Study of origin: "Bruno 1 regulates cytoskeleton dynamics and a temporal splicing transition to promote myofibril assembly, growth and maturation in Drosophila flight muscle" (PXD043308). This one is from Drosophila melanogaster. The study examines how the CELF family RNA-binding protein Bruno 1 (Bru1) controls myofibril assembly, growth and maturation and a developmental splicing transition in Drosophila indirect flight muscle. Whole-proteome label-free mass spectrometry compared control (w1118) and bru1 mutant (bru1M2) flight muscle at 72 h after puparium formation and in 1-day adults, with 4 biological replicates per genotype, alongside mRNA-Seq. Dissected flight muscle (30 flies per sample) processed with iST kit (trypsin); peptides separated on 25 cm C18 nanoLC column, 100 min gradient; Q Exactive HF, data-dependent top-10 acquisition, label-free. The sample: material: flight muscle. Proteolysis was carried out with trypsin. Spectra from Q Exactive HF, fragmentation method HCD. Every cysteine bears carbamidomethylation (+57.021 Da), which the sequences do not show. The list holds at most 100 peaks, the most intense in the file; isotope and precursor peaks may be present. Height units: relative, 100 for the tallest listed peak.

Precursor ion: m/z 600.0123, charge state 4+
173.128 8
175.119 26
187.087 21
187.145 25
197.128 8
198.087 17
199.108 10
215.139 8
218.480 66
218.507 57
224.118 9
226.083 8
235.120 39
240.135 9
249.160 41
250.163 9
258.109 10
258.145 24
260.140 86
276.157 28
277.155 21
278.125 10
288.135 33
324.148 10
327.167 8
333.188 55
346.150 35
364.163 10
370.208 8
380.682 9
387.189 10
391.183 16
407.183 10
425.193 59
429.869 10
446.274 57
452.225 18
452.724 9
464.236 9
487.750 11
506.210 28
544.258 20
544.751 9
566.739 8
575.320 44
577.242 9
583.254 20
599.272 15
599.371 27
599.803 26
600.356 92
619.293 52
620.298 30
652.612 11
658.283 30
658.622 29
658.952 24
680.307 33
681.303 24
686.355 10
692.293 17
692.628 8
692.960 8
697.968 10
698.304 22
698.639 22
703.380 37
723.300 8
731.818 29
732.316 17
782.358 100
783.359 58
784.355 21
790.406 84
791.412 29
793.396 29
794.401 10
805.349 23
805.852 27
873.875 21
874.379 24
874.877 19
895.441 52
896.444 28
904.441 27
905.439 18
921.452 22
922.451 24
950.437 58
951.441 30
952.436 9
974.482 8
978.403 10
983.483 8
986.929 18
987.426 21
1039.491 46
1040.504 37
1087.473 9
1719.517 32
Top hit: TWHPEHFTCNHCSQELGTR
Chance of being right: 99%
Chemical formula: C101H145N33O32S2; Calculated monoisotopic mass: 2396.0175 Da; Intensity explained: 40%; Order taken from the database: T1-W2, P4-E5, T8-N10, G17-T18
Matched peaks:
260.140	a2
790.406	y7
425.193	b3
950.437	y8
446.274	y4
333.188	y3
575.320	y5
703.380	y6
346.150	internal HPE-H2O
288.135	b2
658.283	y16³⁺
951.441	y8 isotope
658.622	y16³⁺ isotope
791.412	y7 isotope
731.818	y12²⁺
805.852	y13²⁺ isotope
175.119	y1
658.952	y16³⁺ 2nd isotope
874.379	y14²⁺ isotope
805.349	y13²⁺
987.426	y16²⁺ isotope
873.875	y14²⁺
544.258	y9²⁺
874.877	y14²⁺ 2nd isotope
986.929	y16²⁺
732.316	y12²⁺ isotope
364.163	internal HPE
686.355	y6-NH3
407.183	b3-H2O
387.189	y7-NH3²⁺
978.403	y16-NH3²⁺
952.436	y8 2nd isotope
723.300	y12-NH3²⁺